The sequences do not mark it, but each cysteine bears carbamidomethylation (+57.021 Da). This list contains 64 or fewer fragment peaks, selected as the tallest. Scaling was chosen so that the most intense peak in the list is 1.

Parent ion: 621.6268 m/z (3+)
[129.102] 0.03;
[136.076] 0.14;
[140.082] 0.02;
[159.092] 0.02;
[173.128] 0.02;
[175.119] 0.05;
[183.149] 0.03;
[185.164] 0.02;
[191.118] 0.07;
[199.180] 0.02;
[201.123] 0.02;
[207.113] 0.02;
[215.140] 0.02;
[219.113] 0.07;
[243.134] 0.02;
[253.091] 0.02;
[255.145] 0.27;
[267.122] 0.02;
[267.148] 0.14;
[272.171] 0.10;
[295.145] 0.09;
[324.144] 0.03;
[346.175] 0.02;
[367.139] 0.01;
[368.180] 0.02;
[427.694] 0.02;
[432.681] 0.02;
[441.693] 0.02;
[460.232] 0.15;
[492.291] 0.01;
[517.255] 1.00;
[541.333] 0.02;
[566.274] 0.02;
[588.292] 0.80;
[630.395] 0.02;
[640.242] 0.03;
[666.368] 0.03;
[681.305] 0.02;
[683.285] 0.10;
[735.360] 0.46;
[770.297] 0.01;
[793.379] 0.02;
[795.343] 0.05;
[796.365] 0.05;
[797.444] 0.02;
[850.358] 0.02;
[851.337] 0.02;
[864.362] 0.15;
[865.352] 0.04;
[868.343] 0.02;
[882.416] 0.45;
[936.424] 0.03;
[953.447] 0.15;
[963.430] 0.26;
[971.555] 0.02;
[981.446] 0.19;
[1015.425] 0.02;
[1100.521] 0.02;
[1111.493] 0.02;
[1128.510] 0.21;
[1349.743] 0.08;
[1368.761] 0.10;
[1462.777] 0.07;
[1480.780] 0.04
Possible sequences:
#1 IEWHDNSVFFAGGMPR - confident
Matched intensity: 83%; Bonds covered: 12 of 15; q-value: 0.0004; Protein: Lethal giant larvae homologue 2 domain-containing protein (NEMVEDRAFT_v1g85009, A7RKR7); Residues: 284-299; Measured neutral mass: 1861.859 Da
Assignments:
175.119	y_1
272.171	y_2
460.232	y_4
517.255	y_5
588.292	y_6
735.360	y_7
368.180	y_7²⁺
882.416	y_8
243.134	b_2
566.274	b_4
681.305	b_5
795.343	b_6
441.693	b_7²⁺
981.446	b_8
1128.510	b_9
796.365	b_14²⁺
255.145	y_2-NH3
864.362	b_7-H2O
865.352	b_7-NH3
432.681	b_7-H2O²⁺
963.430	b_8-H2O
1111.493	b_9-NH3
215.140	a_2
953.447	a_8
1100.521	a_9
191.118	int FA-CO
219.113	int FA
253.091	int HD
267.148	int FF-CO
295.145	int FF
324.144	int WH
367.139	int HDN
159.092	immonium W

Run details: The sample was sourced from Nematostella vectensis. Proteins were digested with trypsin. The mass spectrometer was Q Exactive. Where isotope peaks gave a fragment's charge, it was converted to its singly charged m/z.